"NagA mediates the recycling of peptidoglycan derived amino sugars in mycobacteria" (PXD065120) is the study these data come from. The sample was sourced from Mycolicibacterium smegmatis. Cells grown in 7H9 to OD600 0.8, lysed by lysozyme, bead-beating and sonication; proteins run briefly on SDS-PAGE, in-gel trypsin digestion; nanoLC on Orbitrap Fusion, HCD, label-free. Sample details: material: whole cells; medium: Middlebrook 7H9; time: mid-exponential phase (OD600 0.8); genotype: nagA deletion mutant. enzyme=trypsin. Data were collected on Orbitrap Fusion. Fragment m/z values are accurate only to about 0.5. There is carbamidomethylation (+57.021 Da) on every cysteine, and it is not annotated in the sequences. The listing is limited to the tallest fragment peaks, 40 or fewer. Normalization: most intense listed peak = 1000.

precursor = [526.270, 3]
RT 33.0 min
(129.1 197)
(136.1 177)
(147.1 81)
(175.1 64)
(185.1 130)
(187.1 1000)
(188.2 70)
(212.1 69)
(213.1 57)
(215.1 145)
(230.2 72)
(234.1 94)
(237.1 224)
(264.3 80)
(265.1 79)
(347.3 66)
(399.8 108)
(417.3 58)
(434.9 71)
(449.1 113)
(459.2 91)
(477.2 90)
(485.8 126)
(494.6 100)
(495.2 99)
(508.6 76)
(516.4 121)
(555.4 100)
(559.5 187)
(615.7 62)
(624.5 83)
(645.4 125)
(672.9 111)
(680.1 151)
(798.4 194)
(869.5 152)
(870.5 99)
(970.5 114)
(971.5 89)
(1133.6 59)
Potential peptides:
1) TLQTYTAGADHALSK (confidence 99%)
Elemental formula: C68H109N19O24
Share of listed intensity explained: 55%
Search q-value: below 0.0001
Order not fixed by the main ion series: T1-L2, Q3-T4, G8-D10, H11-A12
Matched peaks: 147.1 (y1), 234.1 (y2), 347.3 (y3), 555.4 (y5), 798.4 (y8), 399.8 (y8++), 869.5 (y9), 970.5 (y10), 485.8 (y10++), 1133.6 (y11), 215.1 (b2), 615.7 (b12++), 129.1 (y1-H2O), 187.1 (a2), 136.1 (imm. Y), 870.5 (y9 M+1), 971.5 (y10 M+1)